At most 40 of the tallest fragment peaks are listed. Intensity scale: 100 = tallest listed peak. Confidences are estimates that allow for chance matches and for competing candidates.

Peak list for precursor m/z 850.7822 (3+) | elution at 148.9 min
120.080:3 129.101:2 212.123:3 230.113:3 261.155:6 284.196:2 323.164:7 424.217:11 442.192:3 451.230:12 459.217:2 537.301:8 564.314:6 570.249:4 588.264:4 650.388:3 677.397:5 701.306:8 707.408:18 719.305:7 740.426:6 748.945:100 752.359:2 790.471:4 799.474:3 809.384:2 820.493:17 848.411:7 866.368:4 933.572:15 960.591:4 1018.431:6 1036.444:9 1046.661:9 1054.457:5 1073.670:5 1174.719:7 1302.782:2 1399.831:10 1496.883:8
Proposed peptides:
- QTQTQ[Deamidated]MFSTPPQQLILGIIYNK: strong, 85%
- QTQ[Deamidated]TQMFSTPPQQLILGIIYNK: very weak, 10%
- Q[Deamidated]TQTQMFSTPPQQLILGIIYNK: very weak, 5%
Molecular formula: C115H184N28O35S
Calculated monoisotopic mass: 2549.3200 Da
Precursor error: +1.9 ppm
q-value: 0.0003
Neutral mass: 2549.325 Da
Order not shown by the fragments: Q1-T2, Q3-T4, N21-K22
Peak labels (first sequence):
| m/z | ion |
|---|---|
| 261.155 | y2 |
| 424.217 | y3 |
| 537.301 | y4 |
| 650.388 | y5 |
| 707.408 | y6 |
| 820.493 | y7 |
| 933.572 | y8 |
| 1046.661 | y9 |
| 1174.719 | y10 |
| 1302.782 | y11 |
| 1399.831 | y12 |
| 1496.883 | y13 |
| 748.945 | y13++ |
| 799.474 | y14++ |
| 230.113 | b2 |
| 459.217 | b4 |
| 588.264 | b5 |
| 719.305 | b6 |
| 866.368 | b7 |
| 1054.457 | b9 |
| 129.101 | y1-H2O |
| 740.426 | y13-NH3++ |
| 790.471 | y14-H2O++ |
| 442.192 | b4-NH3 |
| 570.249 | b5-H2O |
| 1036.444 | b9-H2O |
| 284.196 | internal ILG |
| 451.230 | internal PPQQ |
| 564.314 | internal PPQQL |
| 677.397 | internal PPQQLI |
| 120.080 | F immonium |

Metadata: Origin (species): Paramecium triaurelia. Experimental condition: strain: 51; material: whole cells; time: about 1.5 h before onset of autogamy; extract: anti-FLAG immunoprecipitation. Proteins were digested with trypsin. MS instrument: LTQ Orbitrap Elite.